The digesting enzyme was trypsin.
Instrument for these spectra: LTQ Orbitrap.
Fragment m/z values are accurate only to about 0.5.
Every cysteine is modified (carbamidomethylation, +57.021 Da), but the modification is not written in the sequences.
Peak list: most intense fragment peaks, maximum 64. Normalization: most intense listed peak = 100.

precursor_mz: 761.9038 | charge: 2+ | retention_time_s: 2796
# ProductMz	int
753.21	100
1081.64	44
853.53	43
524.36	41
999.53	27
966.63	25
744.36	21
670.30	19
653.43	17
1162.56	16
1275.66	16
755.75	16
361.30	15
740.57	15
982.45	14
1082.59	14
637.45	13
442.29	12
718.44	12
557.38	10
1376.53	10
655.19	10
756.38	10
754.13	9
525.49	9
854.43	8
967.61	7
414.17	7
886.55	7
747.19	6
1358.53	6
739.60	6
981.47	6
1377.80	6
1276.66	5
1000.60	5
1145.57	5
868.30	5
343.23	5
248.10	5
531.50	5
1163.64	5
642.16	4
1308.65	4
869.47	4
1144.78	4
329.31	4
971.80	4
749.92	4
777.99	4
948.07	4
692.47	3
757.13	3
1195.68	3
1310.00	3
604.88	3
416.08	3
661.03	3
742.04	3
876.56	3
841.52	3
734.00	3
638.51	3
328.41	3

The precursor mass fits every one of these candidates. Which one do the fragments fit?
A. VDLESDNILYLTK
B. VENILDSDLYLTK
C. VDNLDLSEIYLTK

C. Count the b and y ions that match: 13 for A, 10 for B and 19 for C.

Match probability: 99%
Fragment ions: y2 = 248.10 | y3 = 361.30 | y4 = 524.36 | y5 = 637.45 | y7 = 853.53 | y8 = 966.63 | y9 = 1081.64 | y11 2+ = 655.19 | b3 = 329.31 | b4 = 442.29 | b5 = 557.38 | b6 = 670.30 | b8 = 886.55 | b9 = 999.53 | b10 = 1162.56 | b11 = 1275.66 | y3-H2O = 343.23 | b6-NH3 = 653.43 | b9-H2O = 981.47 | b9-NH3 = 982.45 | b10-NH3 = 1145.57 | precursor-H2O 2+ = 753.21 | y4 13C = 525.49 | y5 13C = 638.51 | y7 13C = 854.43 | y8 13C = 967.61 | b9 13C = 1000.60 | y9 13C = 1082.59 | b10 13C = 1163.64 | b11 13C = 1276.66